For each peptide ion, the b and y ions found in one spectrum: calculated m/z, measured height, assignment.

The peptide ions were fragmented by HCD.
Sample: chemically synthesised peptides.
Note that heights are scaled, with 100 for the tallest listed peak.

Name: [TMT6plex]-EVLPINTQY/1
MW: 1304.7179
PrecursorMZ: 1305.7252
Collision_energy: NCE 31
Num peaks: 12
310.140 1 y(2)
359.213 23 b(1)
458.281 59 b(2)
525.230 2 y(4)
571.365 100 b(3)
668.418 14 b(4)
735.367 13 y(6)
781.502 21 b(5)
848.451 4 y(7)
895.545 16 b(6)
996.593 7 b(7)
1124.651 5 b(8)

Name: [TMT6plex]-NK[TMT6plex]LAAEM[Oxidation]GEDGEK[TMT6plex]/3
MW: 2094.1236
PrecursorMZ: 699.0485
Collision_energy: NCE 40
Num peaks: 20
344.213 15 b(1)
351.239 33 b(2)++
376.276 56 y(1)
407.781 38 b(3)++
443.300 73 b(4)++
478.818 48 b(5)++
505.318 11 y(2)
543.340 68 b(6)++
562.340 100 y(3)
616.857 3 b(7)++
645.368 4 b(8)++
677.367 35 y(4)
701.471 16 b(2)
806.409 11 y(5)
814.555 13 b(3)
860.435 3 b(12)++
863.431 38 y(6)
885.592 15 b(4)
956.629 14 b(5)
1085.672 9 b(6)

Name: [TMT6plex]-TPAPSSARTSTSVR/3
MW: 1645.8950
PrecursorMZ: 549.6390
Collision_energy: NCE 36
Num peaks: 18
175.119 71 y(1)
274.187 3 y(2)
331.218 45 b(1)
361.219 5 y(3)
439.246 5 y(8)++
462.267 3 y(4)
482.762 3 y(9)++
499.308 50 b(3)
549.299 71 y(5)
574.805 8 y(11)++
610.323 3 y(12)++
643.849 11 b(11)++
650.347 39 y(6)
658.849 100 y(13)++
683.393 8 b(5)
687.365 42 b(12)++
736.899 26 b(13)++
770.425 5 b(6)

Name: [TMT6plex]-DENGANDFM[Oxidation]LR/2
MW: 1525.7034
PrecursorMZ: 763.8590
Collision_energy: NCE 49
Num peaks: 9
175.119 100 y(1)
288.203 25 y(2)
345.197 90 b(1)
474.240 42 b(2)
588.283 30 b(3)
645.304 46 b(4)
716.341 21 b(5)
830.384 10 b(6)
945.411 24 b(7)

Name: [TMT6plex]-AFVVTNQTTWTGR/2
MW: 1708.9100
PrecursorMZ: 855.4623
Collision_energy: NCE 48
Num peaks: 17
175.119 25 y(1)
232.140 11 y(2)
301.207 100 b(1)
333.188 9 y(3)
448.276 93 b(2)
519.267 8 y(4)
547.344 71 b(3)
620.315 5 y(5)
646.413 27 b(4)
721.363 3 y(6)
747.460 10 b(5)
849.421 2 y(7)
861.503 4 b(6)
963.464 1 y(8)
989.562 2 b(7)
1064.512 2 y(9)
1163.580 1 y(10)

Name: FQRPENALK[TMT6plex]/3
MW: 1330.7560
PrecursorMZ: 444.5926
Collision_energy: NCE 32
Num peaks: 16
245.184 3 y(2)++
276.134 3 b(2)
329.669 2 b(5)++
376.276 100 y(1)
386.690 10 b(6)++
422.209 6 b(7)++
432.235 5 b(3)
489.360 40 y(2)
528.822 22 y(7)++
560.397 9 y(3)
592.851 22 y(8)++
658.331 12 b(5)
674.440 3 y(4)
772.374 15 b(6)
843.411 14 b(7)
900.535 2 y(6)

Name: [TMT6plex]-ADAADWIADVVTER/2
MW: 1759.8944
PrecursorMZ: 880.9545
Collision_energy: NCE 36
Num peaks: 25
175.119 52 y(1)
301.207 26 b(1)
304.162 6 y(2)
405.209 8 y(3)
416.234 79 b(2)
487.271 27 b(3)
504.278 8 y(4)
558.308 20 b(4)
603.346 100 y(5)
673.335 100 b(5)
718.373 8 y(6)
789.410 13 y(7)
859.415 48 b(6)
902.494 10 y(8)
972.499 15 b(7)
1043.536 7 b(8)
1088.573 53 y(9)
1158.563 30 b(9)
1203.600 8 y(10)
1257.631 6 b(10)
1274.638 7 y(11)
1345.675 17 y(12)
1356.700 2 b(11)
1460.702 5 y(13)
1586.790 1 b(13)

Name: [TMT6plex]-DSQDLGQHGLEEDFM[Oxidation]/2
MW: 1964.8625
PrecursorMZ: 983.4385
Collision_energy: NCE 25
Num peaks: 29
166.053 3 y(1)
313.122 9 y(2)
345.197 8 b(1)
428.149 3 y(3)
432.229 4 b(2)
555.773 4 b(8)++
557.191 4 y(4)
560.288 3 b(3)
584.283 10 b(9)++
640.825 16 b(10)++
675.315 31 b(4)
686.234 5 y(5)
705.347 35 b(11)++
769.868 39 b(12)++
788.399 11 b(5)
799.318 3 y(6)
827.381 100 b(13)++
845.420 6 b(6)
856.339 12 y(7)
900.916 52 b(14)++
973.479 20 b(7)
993.398 11 y(8)
1110.538 18 b(8)
1167.559 4 b(9)
1178.478 4 y(10)
1280.643 4 b(10)
1291.562 6 y(11)
1406.589 1 y(12)
1409.686 2 b(11)

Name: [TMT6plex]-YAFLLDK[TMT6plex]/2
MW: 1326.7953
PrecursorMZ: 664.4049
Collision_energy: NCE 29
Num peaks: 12
376.276 100 y(1)
393.234 38 b(1)
464.271 39 b(2)
491.303 27 y(2)
604.387 32 y(3)
611.339 31 b(3)
717.471 31 y(4)
724.423 30 b(4)
837.507 21 b(5)
864.539 34 y(5)
935.576 39 y(6)
952.534 83 b(6)

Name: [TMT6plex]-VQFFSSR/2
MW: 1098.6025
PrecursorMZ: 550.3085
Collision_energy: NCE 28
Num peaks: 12
175.119 100 y(1)
262.151 10 y(2)
329.239 79 b(1)
349.183 9 y(3)
457.297 36 b(2)
496.251 9 y(4)
604.366 56 b(3)
643.320 19 y(5)
751.434 46 b(4)
771.378 50 y(6)
838.466 31 b(5)
925.498 23 b(6)

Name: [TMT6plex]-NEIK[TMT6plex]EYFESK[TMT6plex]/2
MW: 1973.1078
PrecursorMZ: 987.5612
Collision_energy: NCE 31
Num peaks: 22
344.213 19 b(1)
376.276 49 y(1)
463.308 100 y(2)
473.256 56 b(2)
586.340 35 b(3)
592.350 29 y(3)
618.355 9 b(6)++
691.890 10 b(7)++
694.895 17 y(7)++
739.419 40 y(4)
751.437 49 y(8)++
756.411 24 b(8)++
815.958 32 y(9)++
902.482 67 y(5)
943.598 54 b(4)
1031.525 44 y(6)
1072.640 71 b(5)
1235.704 33 b(6)
1382.772 25 b(7)
1388.783 38 y(7)
1501.867 20 y(8)
1511.815 64 b(8)

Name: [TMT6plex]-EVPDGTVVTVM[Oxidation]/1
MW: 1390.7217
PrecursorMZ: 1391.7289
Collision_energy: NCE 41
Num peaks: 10
166.053 3 y(1)
265.122 1 y(2)
359.213 100 b(1)
458.281 47 b(2)
555.334 1 b(3)
670.361 24 b(4)
727.382 10 b(5)
828.430 18 b(6)
927.498 8 b(7)
1026.567 4 b(8)

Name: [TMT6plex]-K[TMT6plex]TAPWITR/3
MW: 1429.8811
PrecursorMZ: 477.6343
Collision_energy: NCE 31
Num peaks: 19
175.119 83 y(1)
276.167 5 y(2)
294.218 22 b(1)++
336.695 11 y(5)++
344.742 30 b(2)++
380.260 91 b(3)++
389.251 6 y(3)
428.786 9 b(4)++
521.826 100 b(5)++
575.330 7 y(4)
578.368 59 b(6)++
587.428 1 b(1)
628.892 44 b(7)++
672.383 54 y(5)
688.476 2 b(2)
743.420 9 y(6)
759.513 6 b(3)
844.468 16 y(7)
1042.645 2 b(5)

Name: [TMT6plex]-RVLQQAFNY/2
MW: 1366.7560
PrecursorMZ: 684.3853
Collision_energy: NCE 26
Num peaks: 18
182.081 3 y(1)
296.124 13 y(2)
363.745 2 b(4)++
386.271 3 b(1)
427.774 9 b(5)++
443.193 4 y(3)
463.293 23 b(6)++
485.340 2 b(2)
536.827 40 b(7)++
593.848 100 b(8)++
598.424 5 b(3)
642.288 3 y(5)
726.482 8 b(4)
770.347 2 y(6)
854.541 8 b(5)
925.578 15 b(6)
1072.646 22 b(7)
1186.689 4 b(8)